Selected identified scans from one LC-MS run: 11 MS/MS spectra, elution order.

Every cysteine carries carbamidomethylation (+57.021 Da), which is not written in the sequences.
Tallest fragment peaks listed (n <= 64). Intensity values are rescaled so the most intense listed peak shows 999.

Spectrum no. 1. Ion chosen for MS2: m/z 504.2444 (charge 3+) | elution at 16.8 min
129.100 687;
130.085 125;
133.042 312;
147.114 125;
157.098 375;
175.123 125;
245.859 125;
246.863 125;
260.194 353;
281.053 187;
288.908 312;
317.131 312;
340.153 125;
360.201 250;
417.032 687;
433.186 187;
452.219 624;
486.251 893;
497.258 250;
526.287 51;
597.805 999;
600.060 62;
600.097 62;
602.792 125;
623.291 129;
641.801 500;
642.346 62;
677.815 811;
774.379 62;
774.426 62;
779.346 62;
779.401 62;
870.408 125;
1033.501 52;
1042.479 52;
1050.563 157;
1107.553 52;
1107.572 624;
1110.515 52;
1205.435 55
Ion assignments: a2+ at 129.10; b2+ at 157.10; y1+ at 175.12; b3+ at 317.13; y3+ at 360.20; y12+++ at 452.22; y4+ at 497.26; y11++ at 597.81; b12-H2O++ at 602.79; y12++ at 677.82; y9+ at 1050.56; y10+ at 1107.57
Match: GVCSGPTNQLHANR (90%)

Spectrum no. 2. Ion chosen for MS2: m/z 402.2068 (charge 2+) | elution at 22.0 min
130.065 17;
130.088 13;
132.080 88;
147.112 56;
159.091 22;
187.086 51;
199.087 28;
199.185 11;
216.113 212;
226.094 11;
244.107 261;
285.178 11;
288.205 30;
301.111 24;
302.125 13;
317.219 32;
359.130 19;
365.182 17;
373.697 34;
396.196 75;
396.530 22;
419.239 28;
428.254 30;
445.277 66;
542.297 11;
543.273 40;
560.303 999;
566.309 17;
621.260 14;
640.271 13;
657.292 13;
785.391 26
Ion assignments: y1-NH3+ at 130.09; y1+ at 147.11; Imm-W at 159.09; a2+ at 216.11; b2-H2O+ at 226.09; b2+ at 244.11; y3+ at 317.22; b3+ at 359.13; y6-NH3++ at 365.18; y6++ at 373.70; y4-NH3+ at 428.25; y4+ at 445.28; y5-H2O+ at 542.30; y5-NH3+ at 543.27; y5+ at 560.30; b6-NH3+ at 640.27; b6+ at 657.29
Match: GWDQGIK (99%)

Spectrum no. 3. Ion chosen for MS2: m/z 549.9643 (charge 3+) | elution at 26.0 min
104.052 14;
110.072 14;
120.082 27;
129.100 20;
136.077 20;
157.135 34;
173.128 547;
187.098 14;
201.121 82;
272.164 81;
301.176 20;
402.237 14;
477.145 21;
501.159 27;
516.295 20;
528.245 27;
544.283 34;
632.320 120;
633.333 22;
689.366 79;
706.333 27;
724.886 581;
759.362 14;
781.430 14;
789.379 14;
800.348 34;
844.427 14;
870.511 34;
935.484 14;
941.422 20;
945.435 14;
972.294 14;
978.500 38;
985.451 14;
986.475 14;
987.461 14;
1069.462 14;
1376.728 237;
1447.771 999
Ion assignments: Imm-Y at 136.08; a2+ at 173.13; b2+ at 201.12; b3+ at 272.16; y4+ at 516.30; precursor-NH3+++ at 544.28; y10++ at 632.32; y8+ at 978.50; y11+ at 1376.73; y12+ at 1447.77
Match: SLAIERPTYTNLNR (90%)

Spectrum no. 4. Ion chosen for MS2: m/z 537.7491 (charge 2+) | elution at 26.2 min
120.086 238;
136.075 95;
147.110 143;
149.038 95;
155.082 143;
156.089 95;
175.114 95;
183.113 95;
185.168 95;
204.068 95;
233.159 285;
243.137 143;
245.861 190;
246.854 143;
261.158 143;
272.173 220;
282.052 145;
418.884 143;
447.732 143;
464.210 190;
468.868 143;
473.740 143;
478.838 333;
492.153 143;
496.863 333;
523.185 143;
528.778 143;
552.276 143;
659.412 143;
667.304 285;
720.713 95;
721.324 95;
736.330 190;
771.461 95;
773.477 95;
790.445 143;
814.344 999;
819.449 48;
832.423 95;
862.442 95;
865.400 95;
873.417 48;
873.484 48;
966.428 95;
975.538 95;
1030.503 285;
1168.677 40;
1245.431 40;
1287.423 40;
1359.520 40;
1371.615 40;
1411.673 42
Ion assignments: Imm-Y at 136.08; b2+ at 261.16; y7++ at 464.21; y4+ at 552.28; y5+ at 667.30; y6+ at 814.34
Match: FLM[Oxidation]DDVYR (98%)

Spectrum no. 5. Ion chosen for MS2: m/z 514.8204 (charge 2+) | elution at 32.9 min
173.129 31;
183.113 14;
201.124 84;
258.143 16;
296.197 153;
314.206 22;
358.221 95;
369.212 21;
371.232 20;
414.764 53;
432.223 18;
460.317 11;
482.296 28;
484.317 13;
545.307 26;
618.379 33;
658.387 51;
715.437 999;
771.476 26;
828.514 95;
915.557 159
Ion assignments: a2+ at 173.13; b2-H2O+ at 183.11; b2+ at 201.12; b3-H2O+ at 296.20; b3+ at 314.21; y7++ at 358.22; internal IPSA at 369.21; y8++ at 414.76; y4+ at 460.32; internal PSALI at 482.30; y6+ at 618.38; y7+ at 715.44; y8+ at 828.51; y9+ at 915.56
Match: ISIPSALISK (99%)

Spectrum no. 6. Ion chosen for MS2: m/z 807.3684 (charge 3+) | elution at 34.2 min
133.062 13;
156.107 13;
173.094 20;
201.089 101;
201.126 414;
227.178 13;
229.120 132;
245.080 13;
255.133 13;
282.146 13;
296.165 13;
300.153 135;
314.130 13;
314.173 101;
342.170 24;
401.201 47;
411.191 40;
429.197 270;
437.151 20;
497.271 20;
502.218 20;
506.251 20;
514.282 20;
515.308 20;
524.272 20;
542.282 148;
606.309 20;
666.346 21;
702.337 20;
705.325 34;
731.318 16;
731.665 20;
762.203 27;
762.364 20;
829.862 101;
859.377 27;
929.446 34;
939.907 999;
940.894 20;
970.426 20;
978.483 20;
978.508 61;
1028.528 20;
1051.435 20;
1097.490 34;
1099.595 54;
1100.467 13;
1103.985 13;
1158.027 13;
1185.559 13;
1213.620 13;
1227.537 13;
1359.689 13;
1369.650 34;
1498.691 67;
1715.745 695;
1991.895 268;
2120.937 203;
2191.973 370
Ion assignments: internal AE at 201.09; a2+ at 201.13; b2+ at 229.12; b3-H2O+ at 282.15; b3+ at 300.15; internal IAE at 314.17; a4+ at 401.20; b4-H2O+ at 411.19; b4+ at 429.20; a5+ at 514.28; b5-H2O+ at 524.27; b5+ at 542.28; b7+ at 762.36; y13++ at 829.86; y15++ at 939.91; b9+ at 1051.44; y11+ at 1369.65; y12+ at 1498.69; y14+ at 1715.75; y16+ at 1991.90; y17+ at 2120.94; y18+ at 2191.97
Match: DIAELYGCESSLCGIEEYRR (90%)

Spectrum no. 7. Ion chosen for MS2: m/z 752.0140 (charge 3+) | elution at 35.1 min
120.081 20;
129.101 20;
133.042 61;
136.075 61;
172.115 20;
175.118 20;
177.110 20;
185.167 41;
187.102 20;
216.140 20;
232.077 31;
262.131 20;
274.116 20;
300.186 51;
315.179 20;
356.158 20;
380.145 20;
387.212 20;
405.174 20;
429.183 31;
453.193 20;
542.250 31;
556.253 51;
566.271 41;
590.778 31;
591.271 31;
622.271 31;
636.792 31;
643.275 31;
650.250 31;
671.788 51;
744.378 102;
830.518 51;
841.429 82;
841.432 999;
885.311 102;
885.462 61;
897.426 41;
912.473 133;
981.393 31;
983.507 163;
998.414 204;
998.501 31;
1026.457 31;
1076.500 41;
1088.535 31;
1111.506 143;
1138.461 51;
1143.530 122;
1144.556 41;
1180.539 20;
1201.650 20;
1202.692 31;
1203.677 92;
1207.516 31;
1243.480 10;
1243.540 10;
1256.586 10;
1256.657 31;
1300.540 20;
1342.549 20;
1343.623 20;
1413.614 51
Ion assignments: Imm-F at 120.08; y1-H2O+ at 129.10; Imm-C(cam) at 133.04; Imm-Y at 136.08; b8++ at 556.25; b10++ at 671.79; y6+ at 744.38; y7+ at 841.43; y8+ at 912.47; b7-NH3+ at 981.39; y9+ at 983.51; b7+ at 998.41; b8+ at 1111.51; y10+ at 1143.53; b10+ at 1342.55; b11+ at 1413.61
Match: NYHCFYLLCAAPPEEIEK (90%)

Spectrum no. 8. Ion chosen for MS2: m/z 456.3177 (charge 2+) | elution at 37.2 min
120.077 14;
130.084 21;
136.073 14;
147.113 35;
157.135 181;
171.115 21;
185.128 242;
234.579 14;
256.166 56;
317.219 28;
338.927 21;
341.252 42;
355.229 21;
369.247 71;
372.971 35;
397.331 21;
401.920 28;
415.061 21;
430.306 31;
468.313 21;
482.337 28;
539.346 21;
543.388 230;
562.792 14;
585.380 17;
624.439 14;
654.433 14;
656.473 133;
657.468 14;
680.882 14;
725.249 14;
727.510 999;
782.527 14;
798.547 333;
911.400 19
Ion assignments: y1-NH3+ at 130.08; y1+ at 147.11; a2+ at 157.14; internal LG at 171.12; b2+ at 185.13; b3+ at 256.17; y3+ at 317.22; b4+ at 369.25; y4+ at 430.31; b5+ at 482.34; y5+ at 543.39; y6+ at 656.47; y7+ at 727.51; y8+ at 798.55
Match: LAAILLGIK (99%)

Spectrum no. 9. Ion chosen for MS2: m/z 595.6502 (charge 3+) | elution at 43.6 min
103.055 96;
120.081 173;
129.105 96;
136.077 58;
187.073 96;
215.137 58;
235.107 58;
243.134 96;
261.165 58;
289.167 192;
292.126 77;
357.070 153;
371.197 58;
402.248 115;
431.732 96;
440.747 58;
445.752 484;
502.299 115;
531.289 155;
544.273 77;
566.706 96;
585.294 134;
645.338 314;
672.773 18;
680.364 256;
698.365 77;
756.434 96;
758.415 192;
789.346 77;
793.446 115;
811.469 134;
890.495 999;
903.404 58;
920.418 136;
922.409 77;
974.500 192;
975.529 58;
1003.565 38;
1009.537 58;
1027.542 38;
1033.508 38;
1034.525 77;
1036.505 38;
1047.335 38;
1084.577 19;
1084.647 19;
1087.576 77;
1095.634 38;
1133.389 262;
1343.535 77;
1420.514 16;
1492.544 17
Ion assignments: a2+ at 215.14; b2+ at 243.13; y3+ at 289.17; y7-NH3++ at 371.20; y4+ at 402.25; y5+ at 531.29; b6+ at 585.29; y6+ at 645.34; b7-H2O+ at 680.36; b7+ at 698.37; y7+ at 758.42; b8-H2O+ at 793.45; b8+ at 811.47; y9+ at 974.50; b10-H2O+ at 1009.54; b10+ at 1027.54; y10+ at 1087.58
Match: ELSPASLLSELNEIGGR (99%)

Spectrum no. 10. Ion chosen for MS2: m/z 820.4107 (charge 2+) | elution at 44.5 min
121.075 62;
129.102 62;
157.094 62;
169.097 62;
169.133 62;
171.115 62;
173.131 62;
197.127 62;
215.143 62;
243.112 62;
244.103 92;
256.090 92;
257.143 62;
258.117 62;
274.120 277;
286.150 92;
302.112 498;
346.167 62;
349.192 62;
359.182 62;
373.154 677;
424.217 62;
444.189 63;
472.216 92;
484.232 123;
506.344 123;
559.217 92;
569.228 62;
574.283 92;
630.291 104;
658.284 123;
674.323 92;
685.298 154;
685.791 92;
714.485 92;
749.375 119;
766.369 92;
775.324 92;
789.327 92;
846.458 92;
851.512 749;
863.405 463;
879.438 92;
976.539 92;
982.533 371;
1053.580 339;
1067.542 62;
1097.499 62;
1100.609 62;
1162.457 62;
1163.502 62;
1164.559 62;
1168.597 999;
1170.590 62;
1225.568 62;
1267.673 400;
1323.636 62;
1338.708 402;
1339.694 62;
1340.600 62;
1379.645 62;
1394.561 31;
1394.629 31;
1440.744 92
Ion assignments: y1-H2O+ at 129.10; a2+ at 274.12; b2+ at 302.11; b3+ at 373.15; b4+ at 472.22; b5-H2O+ at 569.23; a6+ at 630.29; b6+ at 658.28; b7+ at 789.33; y7+ at 851.51; y8+ at 982.53; y9+ at 1053.58; y10+ at 1168.60; y11+ at 1267.67; y12+ at 1338.71
Match: DWAVDAMPTFVFLK (90%)

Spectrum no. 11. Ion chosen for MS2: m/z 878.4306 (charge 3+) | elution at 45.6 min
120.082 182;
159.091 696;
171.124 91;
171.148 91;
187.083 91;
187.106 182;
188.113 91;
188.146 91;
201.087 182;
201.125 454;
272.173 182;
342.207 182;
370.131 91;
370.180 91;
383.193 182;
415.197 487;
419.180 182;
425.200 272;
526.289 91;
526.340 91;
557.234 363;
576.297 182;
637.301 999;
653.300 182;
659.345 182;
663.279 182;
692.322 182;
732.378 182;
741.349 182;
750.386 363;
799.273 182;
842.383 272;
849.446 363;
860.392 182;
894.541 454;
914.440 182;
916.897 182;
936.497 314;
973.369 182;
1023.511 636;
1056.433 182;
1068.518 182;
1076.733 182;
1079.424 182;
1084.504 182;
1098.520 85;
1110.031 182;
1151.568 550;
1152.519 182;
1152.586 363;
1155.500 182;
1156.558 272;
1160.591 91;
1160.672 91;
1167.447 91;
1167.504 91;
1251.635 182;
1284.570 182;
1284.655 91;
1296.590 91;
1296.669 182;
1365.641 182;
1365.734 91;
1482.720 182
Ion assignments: Imm-F at 120.08; Imm-W at 159.09; internal SV at 187.11; internal AE at 201.09; a2+ at 201.13; b3+ at 415.20; y10++ at 576.30; y5+ at 637.30; y6-H2O+ at 732.38; y6+ at 750.39; b7+ at 842.38; y7+ at 849.45; y8+ at 936.50; y9+ at 1023.51; b9+ at 1084.50; y20++ at 1110.03; y10+ at 1151.57; b11+ at 1284.57; b12-H2O+ at 1365.64; b13+ at 1482.72
Match: DIWPSNEEIAEVVQSSVLPDMFK (90%)

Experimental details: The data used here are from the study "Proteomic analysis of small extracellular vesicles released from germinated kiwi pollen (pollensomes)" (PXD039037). The analysed material came from Actinidia chinensis. Digestion: trypsin. The instrument used was TripleTOF 6600.